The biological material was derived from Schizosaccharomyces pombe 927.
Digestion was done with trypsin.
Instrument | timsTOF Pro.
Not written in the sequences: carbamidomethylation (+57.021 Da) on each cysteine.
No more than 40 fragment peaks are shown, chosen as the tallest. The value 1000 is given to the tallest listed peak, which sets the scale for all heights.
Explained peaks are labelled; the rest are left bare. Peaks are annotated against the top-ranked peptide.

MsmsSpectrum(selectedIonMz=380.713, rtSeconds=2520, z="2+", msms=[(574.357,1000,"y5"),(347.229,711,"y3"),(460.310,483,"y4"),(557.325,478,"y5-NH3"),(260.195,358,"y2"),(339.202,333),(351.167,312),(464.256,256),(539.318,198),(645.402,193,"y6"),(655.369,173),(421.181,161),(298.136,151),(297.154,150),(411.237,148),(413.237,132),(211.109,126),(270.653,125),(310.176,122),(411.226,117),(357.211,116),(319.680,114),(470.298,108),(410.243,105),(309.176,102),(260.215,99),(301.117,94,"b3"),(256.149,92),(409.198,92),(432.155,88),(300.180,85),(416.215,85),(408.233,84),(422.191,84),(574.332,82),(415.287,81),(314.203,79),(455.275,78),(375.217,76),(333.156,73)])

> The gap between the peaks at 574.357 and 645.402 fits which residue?
The distance between the peaks is 71.045, which fits the residue mass of alanine (A), 71.037.

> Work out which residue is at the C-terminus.
It is lysine (K).

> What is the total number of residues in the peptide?
7 residues long.

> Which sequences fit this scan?
  DANLSLK, 0.99

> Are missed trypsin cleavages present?
Zero.

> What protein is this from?
Cytochrome b-c1 complex subunit 6 (qcr6, O42932), residues 60 to 66.